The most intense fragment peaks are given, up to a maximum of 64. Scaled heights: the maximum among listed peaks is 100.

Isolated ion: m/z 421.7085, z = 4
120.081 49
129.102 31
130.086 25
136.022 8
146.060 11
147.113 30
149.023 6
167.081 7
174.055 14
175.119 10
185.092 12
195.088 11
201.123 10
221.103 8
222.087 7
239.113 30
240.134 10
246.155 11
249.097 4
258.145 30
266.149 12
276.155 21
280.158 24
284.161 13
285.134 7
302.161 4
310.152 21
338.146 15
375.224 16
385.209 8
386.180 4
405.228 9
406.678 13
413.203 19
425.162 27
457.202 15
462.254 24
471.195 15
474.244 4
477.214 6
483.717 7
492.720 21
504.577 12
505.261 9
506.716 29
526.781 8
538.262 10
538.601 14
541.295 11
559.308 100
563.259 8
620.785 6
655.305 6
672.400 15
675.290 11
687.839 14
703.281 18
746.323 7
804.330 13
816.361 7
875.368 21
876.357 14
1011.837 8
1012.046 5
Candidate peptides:
1. ATHFW[Dioxidation]AEHLPSVEK (probable, 85%)
PTMs: dioxidation on W5; Formula: C77H110N20O23; Calculated mass: 1682.8053 Da; Mass error: -0.2 ppm; Share of listed intensity explained: 69%; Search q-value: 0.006; Protein: Alpha/beta hydrolase family protein (CCNA_01943, A0A0H3C8L2); Residues: 188-201; Measured neutral mass: 1682.805 Da; Stretches of unproven order: F4-W5
Interpreted peaks: 120.081 Imm-F, 129.102 y1-18, 130.086 y1-17, 147.113 y1, 167.081 internal PS-18, 185.092 internal PS, 221.103 internal TH-18, 239.113 internal TH, 258.145 y2-18, 266.149 internal PSV-18, 276.155 y2, 280.158 y5^2+, 284.161 internal PSV, 285.134 internal HF, 310.152 b3, 338.146 b5^2+, 375.224 y3, 386.180 internal THF, 405.228 y7^2+, 413.203 internal PSVE, 462.254 y4, 504.577 y12^3+, 505.261 y9^2+, 506.716 b8^2+, 538.262 y13^3+, 538.601 y13^3+ iso1, 541.295 y5-18, 559.308 y5, 563.259 b9^2+, 655.305 b11^2+, 672.400 y6, 675.290 b5, 687.839 y11^2+, 746.323 b6, 875.368 b7

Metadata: Organism of origin: Caulobacter vibrioides NA1000. The study examines three hipBA toxin-antitoxin modules in Caulobacter crescentus and their role in antibiotic persistence and phosphorylation of aminoacyl-tRNA synthetases. These runs are an initial phosphoproteome of unstressed wild-type NA1000 in exponential growth, analysed as strong cation exchange fractions enriched for phosphopeptides. Conditions of this sample: strain: NA1000; material: cells; genotype: wild type; time: exponential phase; medium: PYE; extract: SCX fraction, IMAC phosphopeptide enrichment. Proteolysis was carried out with trypsin. Acquired on Q Exactive with HCD.